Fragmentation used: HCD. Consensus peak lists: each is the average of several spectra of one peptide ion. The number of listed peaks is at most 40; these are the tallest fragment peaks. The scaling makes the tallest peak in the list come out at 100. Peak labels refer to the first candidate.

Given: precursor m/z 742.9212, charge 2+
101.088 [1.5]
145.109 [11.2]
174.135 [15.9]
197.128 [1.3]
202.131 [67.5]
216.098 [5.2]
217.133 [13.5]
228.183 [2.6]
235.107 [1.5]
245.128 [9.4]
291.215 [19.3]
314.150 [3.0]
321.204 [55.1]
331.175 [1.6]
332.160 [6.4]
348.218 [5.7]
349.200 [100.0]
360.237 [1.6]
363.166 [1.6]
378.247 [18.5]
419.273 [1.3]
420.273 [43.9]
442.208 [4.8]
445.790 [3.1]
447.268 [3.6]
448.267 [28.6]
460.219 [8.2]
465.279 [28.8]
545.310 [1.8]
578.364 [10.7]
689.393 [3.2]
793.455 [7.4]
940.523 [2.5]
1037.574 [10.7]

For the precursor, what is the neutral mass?
1483.828 Da, the result of (m/z minus 1.00728) times 2.

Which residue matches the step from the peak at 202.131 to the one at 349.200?
The residue matching the gap of 147.069 is phenylalanine (F), residue mass 147.068.

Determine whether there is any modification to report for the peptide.
Yes, the peptide is modified: an iTRAQ 4-plex tag on the N-terminus and an iTRAQ 4-plex tag on K11.

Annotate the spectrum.
- 291.215: y1+
- 378.247: y2+
- 465.279: y3+
- 578.364: y4+
- 793.455: y6+
- 940.523: y7+
- 1037.574: y8+
- 202.131: b1+
- 349.200: b2+
- 448.267: b3+
- 360.237: y2-H2O+
- 447.268: y3-H2O+
- 689.393: y5-NH3+
- 174.135: a1+
- 321.204: a2+
- 420.273: a3+
- 197.128: VP internal
- 216.098: SQ internal
- 217.133: PF-CO internal
- 235.107: FS internal
- 245.128: PF internal
- 314.150: PFS-H2O internal
- 332.160: PFS internal
- 363.166: FSQ internal
- 460.219: PFSQ internal
- 145.109: intact tag

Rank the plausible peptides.
(+144.10)-GFVPFSQISSK(+144.10)
Assignment confidence: confident, 99%